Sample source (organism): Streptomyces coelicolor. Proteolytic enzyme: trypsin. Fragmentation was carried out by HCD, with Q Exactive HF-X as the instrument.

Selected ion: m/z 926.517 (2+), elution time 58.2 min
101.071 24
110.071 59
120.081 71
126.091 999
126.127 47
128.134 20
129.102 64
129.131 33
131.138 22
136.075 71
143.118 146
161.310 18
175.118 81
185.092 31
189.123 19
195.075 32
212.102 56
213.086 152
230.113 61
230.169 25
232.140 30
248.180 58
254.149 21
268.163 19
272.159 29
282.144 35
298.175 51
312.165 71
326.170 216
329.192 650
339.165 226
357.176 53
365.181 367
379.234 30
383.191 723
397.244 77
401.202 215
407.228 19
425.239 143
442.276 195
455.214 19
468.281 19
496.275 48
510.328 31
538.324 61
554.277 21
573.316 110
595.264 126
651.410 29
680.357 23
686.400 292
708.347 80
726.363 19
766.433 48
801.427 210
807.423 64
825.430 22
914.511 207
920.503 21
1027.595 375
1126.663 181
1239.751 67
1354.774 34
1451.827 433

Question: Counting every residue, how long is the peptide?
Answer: Its length is 16 residues.

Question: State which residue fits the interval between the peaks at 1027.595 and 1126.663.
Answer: They sit 99.068 apart, and that matches valine (V) (residue mass 99.068).

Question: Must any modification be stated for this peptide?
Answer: Yes (acetylation on K3).

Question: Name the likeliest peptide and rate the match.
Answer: ETK[Acetyl]PDLVLLDLMLPGR 0.99

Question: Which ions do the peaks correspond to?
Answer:
126.091	immonium K(ac)-NH3
143.118	immonium K(ac)
175.118	y1
213.086	b2-H2O
232.140	y2
254.149	int. TK[Acetyl]-H2O
268.163	int. K[Acetyl]P
272.159	int. TK[Acetyl]
312.165	y3-NH3
326.170	int. PDL
329.192	y3
383.191	b3-H2O
401.202	b3
425.239	int. PDLV
442.276	y4
496.275	int. K[Acetyl]PDL
538.324	int. PDLVL
573.316	y5
651.410	int. PDLVLL
686.400	y6
726.363	b6
801.427	y7
807.423	b7-H2O
825.430	b7
914.511	y8
920.503	b8-H2O
1027.595	y9
1126.663	y10
1239.751	y11
1354.774	y12
1451.827	y13

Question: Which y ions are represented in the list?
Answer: y1, y2, y3, y4, y5, y6, y7, y8, y9, y10, y11, y12 and y13.

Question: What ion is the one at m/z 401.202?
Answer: The m/z 401.202 peak is b3, meaning the first 3 residues (ETK), charge 1+.

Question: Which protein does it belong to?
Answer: DNA-binding response regulator MtrA (SCO3013, Q9KYW8), residues 48 to 63.

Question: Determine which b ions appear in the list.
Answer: b3, b6 and b7.